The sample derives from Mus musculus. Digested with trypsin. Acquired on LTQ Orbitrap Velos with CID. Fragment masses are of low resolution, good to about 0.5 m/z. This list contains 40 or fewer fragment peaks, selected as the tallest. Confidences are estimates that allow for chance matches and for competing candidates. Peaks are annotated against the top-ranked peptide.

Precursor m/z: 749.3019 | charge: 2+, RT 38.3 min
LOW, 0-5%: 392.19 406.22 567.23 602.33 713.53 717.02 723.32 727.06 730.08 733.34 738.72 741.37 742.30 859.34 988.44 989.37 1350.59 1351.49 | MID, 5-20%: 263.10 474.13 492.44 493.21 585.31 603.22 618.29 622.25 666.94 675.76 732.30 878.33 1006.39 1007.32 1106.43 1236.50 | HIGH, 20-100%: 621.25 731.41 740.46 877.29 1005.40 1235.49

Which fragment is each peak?
m/z 263.10: y2 +DE
m/z 392.19: y3 +E
m/z 493.21: y4 +T
m/z 1006.39: y8
m/z 1005.40: b8
m/z 1106.43: b9 +T
m/z 1235.49: b10 +E
m/z 989.37: y8-NH3
m/z 474.13: b4-H2O
m/z 731.41: b6-H2O
m/z 603.22: b5-H2O or y5-H2O
m/z 621.25: y5 or b5
m/z 877.29: y7 or b7
m/z 740.46: parent-H2O 2+
m/z 1007.32: y8 iso1
m/z 1236.50: b10 iso1

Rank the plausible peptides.
* FQSEEQQQTEDE | very strong, 99%

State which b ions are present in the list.
b8, b9 and b10.

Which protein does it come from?
Beta-casein (CSN2, P02666, Bos taurus), residues 48 to 59.